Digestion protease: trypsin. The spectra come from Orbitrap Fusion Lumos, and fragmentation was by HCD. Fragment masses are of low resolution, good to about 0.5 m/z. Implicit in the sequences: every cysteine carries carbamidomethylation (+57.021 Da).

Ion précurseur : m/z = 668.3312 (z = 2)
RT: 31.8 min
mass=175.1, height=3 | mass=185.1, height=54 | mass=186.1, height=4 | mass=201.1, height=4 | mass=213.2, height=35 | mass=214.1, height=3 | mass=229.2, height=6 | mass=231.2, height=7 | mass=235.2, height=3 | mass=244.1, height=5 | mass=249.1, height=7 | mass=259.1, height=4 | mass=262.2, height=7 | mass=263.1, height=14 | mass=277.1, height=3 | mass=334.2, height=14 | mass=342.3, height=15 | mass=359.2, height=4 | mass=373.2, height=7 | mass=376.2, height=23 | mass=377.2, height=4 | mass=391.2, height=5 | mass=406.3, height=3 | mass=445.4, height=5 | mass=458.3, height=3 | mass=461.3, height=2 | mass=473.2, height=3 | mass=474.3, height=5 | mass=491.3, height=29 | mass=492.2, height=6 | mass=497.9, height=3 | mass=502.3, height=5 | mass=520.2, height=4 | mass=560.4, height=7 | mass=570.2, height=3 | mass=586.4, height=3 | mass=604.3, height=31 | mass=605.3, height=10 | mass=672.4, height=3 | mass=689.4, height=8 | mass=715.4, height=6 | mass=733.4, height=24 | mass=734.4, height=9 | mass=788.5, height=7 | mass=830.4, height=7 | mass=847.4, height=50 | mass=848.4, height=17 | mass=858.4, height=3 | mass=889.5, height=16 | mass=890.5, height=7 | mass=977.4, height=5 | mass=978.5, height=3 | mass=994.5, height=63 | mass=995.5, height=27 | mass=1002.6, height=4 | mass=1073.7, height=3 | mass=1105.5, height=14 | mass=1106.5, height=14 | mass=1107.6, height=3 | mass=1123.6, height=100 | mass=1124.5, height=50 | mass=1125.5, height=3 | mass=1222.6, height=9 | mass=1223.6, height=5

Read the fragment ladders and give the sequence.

For the precursor at m/z 668.3312 in charge state 2+, the neutral mass is 1334.648 Da.

The y ladder begins at 19.018 (water plus a proton) and is read from the C-terminus:
y1 175.1: +156.1 = R
y2 262.2: +87.1 = S
y3 376.2: +114.0 = N
y4 491.3: +115.1 = D
y5 604.3: +113.0 = L/I
y6 733.4: +129.1 = E
y7 847.4: +114.0 = N
y8 994.5: +147.1 = F
y9 1123.6: +129.1 = E
y10 1222.6: +99.0 = V
From the last y ion to the intact peptide (MH+): 113.1 = L/I

Stepping through the b ions from the N-terminus, beginning from a proton (1.007):
b2 213.2: +212.2 = possibly D + P, or L/I + V
b3 342.3: +129.1 = E

Matched to LVEFNEIDNSR, 1334.647 Da calc. The ladders do not distinguish L from I.

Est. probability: 99%
Interpreted peaks: {"1123.6": "y9", "994.5": "y8", "185.1": "a2", "1124.5": "y9 isotope", "847.4": "y7", "213.2": "b2", "604.3": "y5", "491.3": "y4", "995.5": "y8 isotope", "733.4": "y6", "376.2": "y3", "848.4": "y7 isotope", "342.3": "b3", "1106.5": "y9-NH3", "1105.5": "y9-H2O", "605.3": "y5 isotope", "1222.6": "y10", "734.4": "y6 isotope", "262.2": "y2", "830.4": "y7-NH3", "492.2": "y4 isotope", "977.4": "y8-NH3", "474.3": "y4-NH3", "1223.6": "y10 isotope", "377.2": "y3 isotope", "359.2": "y3-NH3", "1107.6": "y9-NH3 isotope", "175.1": "y1", "473.2": "y4-H2O", "978.5": "y8-NH3 isotope", "497.9": "y8 2+", "461.3": "a4"}